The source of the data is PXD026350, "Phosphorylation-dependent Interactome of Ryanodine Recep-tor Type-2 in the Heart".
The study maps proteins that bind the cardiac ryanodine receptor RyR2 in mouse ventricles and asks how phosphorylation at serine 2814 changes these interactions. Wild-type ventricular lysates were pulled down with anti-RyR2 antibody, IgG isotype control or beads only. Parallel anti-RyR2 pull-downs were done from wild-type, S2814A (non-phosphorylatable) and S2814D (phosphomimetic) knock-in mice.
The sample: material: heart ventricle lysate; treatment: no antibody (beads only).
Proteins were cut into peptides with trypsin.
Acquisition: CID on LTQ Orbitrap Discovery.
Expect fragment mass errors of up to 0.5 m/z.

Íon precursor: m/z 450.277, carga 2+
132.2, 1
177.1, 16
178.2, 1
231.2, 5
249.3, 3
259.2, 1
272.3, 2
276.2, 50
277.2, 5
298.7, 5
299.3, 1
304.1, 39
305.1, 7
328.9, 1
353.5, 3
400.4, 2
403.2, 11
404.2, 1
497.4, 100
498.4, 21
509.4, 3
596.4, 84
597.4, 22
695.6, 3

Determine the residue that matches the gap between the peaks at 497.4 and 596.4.
The step is 99.0; valine (V) has residue mass 99.1 and matches it.

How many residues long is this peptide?
7 residues.

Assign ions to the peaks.
y2 +PR: 272.3
y4 +PK: 497.4
y4²⁺: 249.3
y5 +V: 596.4
y5²⁺: 298.7
y6 +V: 695.6
b2 +(cam)-FV: 304.1
b3 +V: 403.2
a1: 177.1
a2: 276.2
b3 M+1: 404.2
y4 M+1: 498.4
y5 M+1: 597.4

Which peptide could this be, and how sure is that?
(cam)-FVVPKPR
Confidence: strong
Next best: nothing close

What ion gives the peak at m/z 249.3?
m/z 249.3 is due to y4²⁺, that is, the last 4 residues (PKPR), charge 2+.